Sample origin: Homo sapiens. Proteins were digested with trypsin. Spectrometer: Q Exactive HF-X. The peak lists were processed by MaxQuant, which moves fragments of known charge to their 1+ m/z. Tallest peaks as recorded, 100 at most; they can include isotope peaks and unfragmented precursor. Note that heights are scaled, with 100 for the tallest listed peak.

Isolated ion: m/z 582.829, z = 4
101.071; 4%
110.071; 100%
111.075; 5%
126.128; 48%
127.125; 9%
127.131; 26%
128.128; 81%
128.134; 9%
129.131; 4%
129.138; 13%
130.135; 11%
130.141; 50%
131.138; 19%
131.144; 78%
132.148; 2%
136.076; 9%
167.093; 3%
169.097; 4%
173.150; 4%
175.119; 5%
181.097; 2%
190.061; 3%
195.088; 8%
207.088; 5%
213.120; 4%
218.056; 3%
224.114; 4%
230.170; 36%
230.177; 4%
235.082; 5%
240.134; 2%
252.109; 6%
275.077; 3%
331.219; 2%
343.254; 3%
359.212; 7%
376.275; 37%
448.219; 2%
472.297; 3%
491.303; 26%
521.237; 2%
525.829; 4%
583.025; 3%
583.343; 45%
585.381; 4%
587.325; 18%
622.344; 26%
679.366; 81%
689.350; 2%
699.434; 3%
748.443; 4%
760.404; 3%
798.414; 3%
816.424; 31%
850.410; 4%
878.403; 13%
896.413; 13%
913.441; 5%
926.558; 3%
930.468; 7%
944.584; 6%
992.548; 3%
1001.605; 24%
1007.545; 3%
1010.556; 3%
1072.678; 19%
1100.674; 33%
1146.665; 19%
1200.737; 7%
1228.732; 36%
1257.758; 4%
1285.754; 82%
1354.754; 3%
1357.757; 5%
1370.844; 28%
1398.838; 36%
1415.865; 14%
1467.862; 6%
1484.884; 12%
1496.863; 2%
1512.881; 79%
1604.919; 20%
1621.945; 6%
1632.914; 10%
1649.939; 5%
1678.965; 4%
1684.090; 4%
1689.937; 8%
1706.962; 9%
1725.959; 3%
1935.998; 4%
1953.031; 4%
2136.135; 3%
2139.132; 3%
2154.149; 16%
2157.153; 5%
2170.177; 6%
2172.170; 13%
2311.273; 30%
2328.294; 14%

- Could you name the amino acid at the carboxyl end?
  K = lysine.

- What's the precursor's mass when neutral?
  From (m/z − 1.00728) × 4 we get 2327.287 Da.

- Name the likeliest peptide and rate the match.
  #1 (+229.16)-ELDK(+229.16)GVQGLNHGMDK(+229.16): very strong, 99%

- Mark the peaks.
  Q immonium 101.071 | H immonium 110.071 | H immonium 13C 111.075 | reporter ion 126.128 | reporter ion 127.125 | reporter ion 127.131 | reporter ion 128.128 | reporter ion 128.134 | reporter ion 129.131 | reporter ion 129.138 | reporter ion 130.135 | reporter ion 130.141 | reporter ion 131.138 | reporter ion 131.144 | reporter ion 13C 132.148 | internal HG-CO 167.093 | internal HG 195.088 | internal NH-CO 224.114 | tag ion 230.170 | internal NH 252.109 | a1 331.219 | b1 359.212 | y1 376.275 | b2 472.297 | y2 491.303 | b3 587.325 | y3 622.344 | y4 679.366 | y5-H2O 798.414 | y5 816.424 | y6-NH3 913.441 | y6 930.468 | b4 944.584 | b5 1001.605 | a6 1072.678 | b6 1100.674 | a7 1200.737 | b7 1228.732 | a8 1257.758 | b8 1285.754 | a9 1370.844 | b9 1398.838 | a10 1484.884 | b10 1512.881 | a11 1621.945 | b11-NH3 1632.914 | b11 1649.939 | a12 1678.965 | b12-NH3 1689.937 | b12 1706.962 | b14-NH3 1935.998 | b14 1953.031 | prec 2328.294

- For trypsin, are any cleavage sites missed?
  1 (after K4).

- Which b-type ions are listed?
  b1, b2, b3, b4, b5, b6, b7, b8, b9, b10, b11, b12 and b14.